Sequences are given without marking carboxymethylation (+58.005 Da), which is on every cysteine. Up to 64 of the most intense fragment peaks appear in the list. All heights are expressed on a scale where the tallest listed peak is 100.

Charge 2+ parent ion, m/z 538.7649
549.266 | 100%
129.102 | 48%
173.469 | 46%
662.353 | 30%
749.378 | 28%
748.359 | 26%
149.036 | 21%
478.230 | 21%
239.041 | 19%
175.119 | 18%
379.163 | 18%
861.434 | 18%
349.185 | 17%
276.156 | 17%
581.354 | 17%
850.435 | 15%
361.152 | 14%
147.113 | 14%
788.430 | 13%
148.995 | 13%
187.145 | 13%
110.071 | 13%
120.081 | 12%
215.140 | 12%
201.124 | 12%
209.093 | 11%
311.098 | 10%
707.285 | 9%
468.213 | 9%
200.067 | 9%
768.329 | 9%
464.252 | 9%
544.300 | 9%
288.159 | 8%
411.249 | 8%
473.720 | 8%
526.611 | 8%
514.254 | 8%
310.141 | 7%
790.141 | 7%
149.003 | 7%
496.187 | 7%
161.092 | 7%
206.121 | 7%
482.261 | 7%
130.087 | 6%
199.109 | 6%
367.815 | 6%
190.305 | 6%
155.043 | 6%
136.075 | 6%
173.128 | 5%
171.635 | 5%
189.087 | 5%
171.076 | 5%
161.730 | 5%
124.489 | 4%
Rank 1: EPTSIAESSR
P(correct): 0.99
Monoisotopic mass: 1075.5146 Da
Error: +0.6 ppm
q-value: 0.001
Precursor neutral mass: 1075.515 Da
Peak identities: y1 = 175.119 | a2 = 199.109 | b2-H2O = 209.093 | b3-H2O = 310.141 | y3 = 349.185 | y4 = 478.230 | y5 = 549.266 | y6 = 662.353 | y7 = 749.378 | y8 = 850.435

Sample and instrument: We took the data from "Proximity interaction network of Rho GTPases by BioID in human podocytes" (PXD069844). In terms of species, the sample is from Homo sapiens. Cleavage enzyme: trypsin. Data acquired on Orbitrap Fusion.